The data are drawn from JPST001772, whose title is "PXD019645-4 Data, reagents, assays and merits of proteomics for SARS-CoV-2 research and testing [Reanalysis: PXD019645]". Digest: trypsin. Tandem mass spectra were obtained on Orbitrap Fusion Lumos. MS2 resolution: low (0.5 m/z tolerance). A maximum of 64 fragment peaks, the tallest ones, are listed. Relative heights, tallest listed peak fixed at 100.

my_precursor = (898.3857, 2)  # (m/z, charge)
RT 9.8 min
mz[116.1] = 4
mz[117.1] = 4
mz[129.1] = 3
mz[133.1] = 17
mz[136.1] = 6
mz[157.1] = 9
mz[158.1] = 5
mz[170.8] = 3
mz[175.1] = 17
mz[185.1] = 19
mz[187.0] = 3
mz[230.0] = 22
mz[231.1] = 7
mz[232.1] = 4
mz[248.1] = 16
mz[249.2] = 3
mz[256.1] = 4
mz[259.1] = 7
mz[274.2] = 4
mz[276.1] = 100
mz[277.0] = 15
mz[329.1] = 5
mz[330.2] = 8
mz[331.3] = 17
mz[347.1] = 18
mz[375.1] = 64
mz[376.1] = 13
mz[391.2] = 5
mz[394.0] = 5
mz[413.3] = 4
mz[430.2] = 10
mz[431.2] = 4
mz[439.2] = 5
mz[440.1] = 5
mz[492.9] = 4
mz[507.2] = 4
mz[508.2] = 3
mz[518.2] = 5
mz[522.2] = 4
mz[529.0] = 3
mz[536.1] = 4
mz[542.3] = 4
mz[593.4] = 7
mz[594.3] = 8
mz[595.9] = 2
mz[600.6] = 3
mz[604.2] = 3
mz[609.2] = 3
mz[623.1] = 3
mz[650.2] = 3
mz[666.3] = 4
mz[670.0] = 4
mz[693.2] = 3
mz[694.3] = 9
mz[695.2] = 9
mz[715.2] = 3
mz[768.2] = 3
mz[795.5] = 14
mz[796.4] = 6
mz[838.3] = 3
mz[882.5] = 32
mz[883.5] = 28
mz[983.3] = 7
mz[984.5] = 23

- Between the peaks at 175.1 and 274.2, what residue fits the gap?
  The residue mass of valine (V) is 99.1, which matches the gap of 99.1.

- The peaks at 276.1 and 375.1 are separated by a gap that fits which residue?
  That is a gap of 99.0, so it matches valine (V) (residue mass 99.1).

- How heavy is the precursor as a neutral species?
  1794.757 Da, which is the difference m/z − 1.00728 multiplied by 2.

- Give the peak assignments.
  y1 175.1
y2 274.2
y3 331.3
y4 430.2
y5 593.4
y6 694.3
y7 795.5
y8 882.5
b2 276.1
b3 375.1
b5 650.2
y1-H2O 157.1
y2-H2O 256.1
y4-NH3 413.3
b8-H2O 983.3
a1 133.1
a2 248.1
a3 347.1
a4 507.2
imm Y 136.1
b3 isotope 376.1
y4 isotope 431.2
y7 isotope 796.4

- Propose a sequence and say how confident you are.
  C[Carbamidomethyl]DVC[Carbamidomethyl]DYTSTTYVGVR
P(correct): 0.99

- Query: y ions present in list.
  y1, y2, y3, y4, y5, y6, y7 and y8.

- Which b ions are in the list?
  b2, b3 and b5.